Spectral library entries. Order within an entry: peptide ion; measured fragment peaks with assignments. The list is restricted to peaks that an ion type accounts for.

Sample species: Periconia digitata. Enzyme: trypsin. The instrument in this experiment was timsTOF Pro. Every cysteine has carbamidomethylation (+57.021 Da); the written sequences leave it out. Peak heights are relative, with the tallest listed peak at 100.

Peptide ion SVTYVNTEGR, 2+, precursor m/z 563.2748
265.117 <2> int. TY
270.140 <1> b3-H2O
361.179 <3> y3
423.219 <1> a4
433.202 <9> b4-H2O
451.213 <1> b4
462.226 <5> y4
522.288 <3> a5
550.280 <2> b5
554.766 <1> prec-NH3^2+
558.256 <4> y5-H2O
559.240 <1> y5-NH3
576.267 <54> y5
658.313 <4> y6-NH3
664.319 <1> b6
675.337 <73> y6
821.375 <2> y7-NH3
838.400 <54> y7
921.446 <10> y8-H2O
939.446 <100> y8
1038.519 <3> y9
Certainty: 0.99

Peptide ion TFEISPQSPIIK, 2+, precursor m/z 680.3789
221.124 <6> a2
249.120 <8> b2
277.115 <2> int. FE
312.152 <2> int. EIS-H2O
330.164 <1> int. EIS
360.153 <1> b3-H2O
378.163 <30> b3
390.200 <1> int. FEI
400.179 <2> int. SPQS
426.250 <1> y8-H2O^2+
463.251 <4> a4
470.330 <9> y4
473.236 <1> b4-H2O
477.232 <1> int. FEIS
491.247 <10> b4
523.282 <2> int. PQSPI
550.283 <3> a5
557.359 <7> y5
560.269 <4> b5-H2O
578.278 <13> b5
636.366 <3> int. PQSPII
685.420 <5> y6
782.474 <95> y7
869.506 <100> y8
982.589 <45> y9
1093.625 <6> y10-H2O
1100.553 <1> b10
1111.633 <42> y10
1213.649 <2> b11
1258.697 <4> y11
1359.737 <24> prec
Certainty: 0.99

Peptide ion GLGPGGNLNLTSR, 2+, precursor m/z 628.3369
363.196 <3> y3
476.282 <4> y4
534.277 <3> y11-H2O^2+
536.239 <2> b7-NH3
590.319 <12> y5
666.350 <2> b8
703.404 <11> y6
763.369 <1> b9-NH3
817.449 <9> y7
874.470 <13> y8
876.457 <3> b10-NH3
913.472 <1> y9-H2O
914.466 <1> y9-NH3
931.489 <19> y9
1011.513 <2> y10-NH3
1028.543 <42> y10
1068.548 <6> y11-NH3
1085.568 <100> y11
1198.650 <5> y12
Certainty: 0.99